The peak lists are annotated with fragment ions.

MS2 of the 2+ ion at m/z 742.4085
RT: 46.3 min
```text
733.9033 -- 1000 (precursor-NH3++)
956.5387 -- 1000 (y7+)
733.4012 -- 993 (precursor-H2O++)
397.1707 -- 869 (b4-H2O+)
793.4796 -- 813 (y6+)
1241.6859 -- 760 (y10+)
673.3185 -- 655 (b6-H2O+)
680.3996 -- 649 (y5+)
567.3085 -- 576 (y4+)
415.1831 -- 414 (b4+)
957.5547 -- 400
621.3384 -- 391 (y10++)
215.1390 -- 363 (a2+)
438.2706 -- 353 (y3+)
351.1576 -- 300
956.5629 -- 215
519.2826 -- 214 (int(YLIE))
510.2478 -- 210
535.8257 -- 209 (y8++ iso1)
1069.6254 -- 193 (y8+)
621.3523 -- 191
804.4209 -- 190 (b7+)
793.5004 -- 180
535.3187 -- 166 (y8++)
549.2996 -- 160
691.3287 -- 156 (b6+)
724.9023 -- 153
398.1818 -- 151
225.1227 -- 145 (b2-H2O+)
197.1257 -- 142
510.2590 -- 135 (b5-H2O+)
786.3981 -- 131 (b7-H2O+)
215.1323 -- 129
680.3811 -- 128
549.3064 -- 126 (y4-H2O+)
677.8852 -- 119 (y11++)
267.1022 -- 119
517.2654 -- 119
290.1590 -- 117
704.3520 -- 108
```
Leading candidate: ELGDLYLIEYKK [firm, 99%]
PTMs: none; Formula: C70H110N14O21; Mass error: +3.7 ppm; Intensity explained: 79%; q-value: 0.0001; From protein: pyruvate, phosphate dikinase (NEF87_001511, A0ABY6HRP1); Residues: 184-195; Protein's organism: Candidatus Lokiarchaeum; Neutral mass: 1482.802 Da

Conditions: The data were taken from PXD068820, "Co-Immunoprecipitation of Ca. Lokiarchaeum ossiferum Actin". Sample from Candidatus Lokiarchaeum ossiferum. Proteins were subjected to digestion with trypsin. Analysis was carried out on timsTOF HT.